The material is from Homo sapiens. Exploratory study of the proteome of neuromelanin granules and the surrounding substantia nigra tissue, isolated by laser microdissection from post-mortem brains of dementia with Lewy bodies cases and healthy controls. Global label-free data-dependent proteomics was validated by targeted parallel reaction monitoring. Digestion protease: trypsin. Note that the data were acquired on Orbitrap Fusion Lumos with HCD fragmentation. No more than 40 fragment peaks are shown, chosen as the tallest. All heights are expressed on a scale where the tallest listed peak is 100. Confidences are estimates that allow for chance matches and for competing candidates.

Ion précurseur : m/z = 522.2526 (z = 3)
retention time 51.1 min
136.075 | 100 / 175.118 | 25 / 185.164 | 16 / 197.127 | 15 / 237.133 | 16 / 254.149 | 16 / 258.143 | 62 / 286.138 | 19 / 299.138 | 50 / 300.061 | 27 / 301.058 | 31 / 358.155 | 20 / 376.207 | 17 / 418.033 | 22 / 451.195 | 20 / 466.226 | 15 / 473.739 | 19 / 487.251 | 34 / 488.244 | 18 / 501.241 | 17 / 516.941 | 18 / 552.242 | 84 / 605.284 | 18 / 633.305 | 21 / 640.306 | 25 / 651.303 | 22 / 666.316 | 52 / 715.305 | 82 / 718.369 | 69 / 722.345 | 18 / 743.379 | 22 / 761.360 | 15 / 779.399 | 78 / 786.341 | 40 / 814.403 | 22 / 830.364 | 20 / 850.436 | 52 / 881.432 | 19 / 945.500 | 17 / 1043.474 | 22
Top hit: [Carbamidomethyl]-DIVHSGLAYTM[Oxidation]ER
ID confidence: 55%
Next best: D[Carbamidomethyl]IVHSGLAYTM[Oxidation]ER 15%; another sequence or form 30%
Neutral mass: 1563.736 Da
Marked peaks under the best match:
- imm Y, 136.08
- y1+, 175.12
- internal VH, 237.13
- a2+, 258.14
- b2+, 286.14
- y5++, 358.16
- y3+, 451.20
- y4-CH4SO+, 488.24
- y4+, 552.24
- y11++, 640.31
- y5-CH4SO+, 651.30
- b6+, 666.32
- y5+, 715.31
- y6-CH4SO+, 722.35
- b7+, 779.40
- y6+, 786.34
- b8+, 850.44
- y9+, 1043.47